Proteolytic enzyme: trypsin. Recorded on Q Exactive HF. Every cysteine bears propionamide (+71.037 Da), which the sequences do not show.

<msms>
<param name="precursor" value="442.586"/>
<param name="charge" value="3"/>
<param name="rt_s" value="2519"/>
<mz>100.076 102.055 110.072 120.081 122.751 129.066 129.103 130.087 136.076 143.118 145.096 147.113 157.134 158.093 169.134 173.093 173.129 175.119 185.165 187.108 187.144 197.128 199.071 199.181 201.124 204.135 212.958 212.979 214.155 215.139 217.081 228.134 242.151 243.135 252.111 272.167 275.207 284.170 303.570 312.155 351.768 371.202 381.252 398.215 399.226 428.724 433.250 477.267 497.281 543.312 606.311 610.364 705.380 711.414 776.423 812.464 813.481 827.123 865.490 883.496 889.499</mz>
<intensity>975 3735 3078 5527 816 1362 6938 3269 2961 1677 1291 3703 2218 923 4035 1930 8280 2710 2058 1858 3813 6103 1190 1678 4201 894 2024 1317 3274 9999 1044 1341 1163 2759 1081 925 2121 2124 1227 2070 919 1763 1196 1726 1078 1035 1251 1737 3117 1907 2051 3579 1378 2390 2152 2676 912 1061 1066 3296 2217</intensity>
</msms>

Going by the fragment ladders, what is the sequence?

Precursor m/z 442.586, charge 3+, neutral mass 1324.736 Da.

y-ion ladder, read starting at the C-terminus, from H2O plus a proton (19.018):
y1 147.113: +128.095 = K
y2 284.170: +137.057 = H
y3 398.215: +114.045 = N
y4 497.281: +99.066 = V
y5 610.364: +113.083 = L/I
y6 711.414: +101.050 = T
y7 812.464: +101.050 = T
y8 883.496: +71.032 = A
From the last y ion to the intact peptide (MH+): 442.25 = a gap (residues unknown)

Sequence with mass gaps: <gap 442.25>ATTLVNHK. Each L may be isoleucine.

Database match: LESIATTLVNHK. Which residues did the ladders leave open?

LESI accounts for the 442.25 gap (calc. 442.243).
The peptide's calculated mass is 1324.735 Da.

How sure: very high
Peak identities: immonium E at 102.06, immonium H at 110.07, y1-H2O at 129.10, y1-NH3 at 130.09, y1 at 147.11, a2 at 215.14, b2 at 243.14, y2 at 284.17, b3-H2O at 312.16, y3 at 398.22, y8-H2O++ at 433.25, y4 at 497.28, y5 at 610.36, y6 at 711.41, y7 at 812.46, y8-H2O at 865.49, y8 at 883.50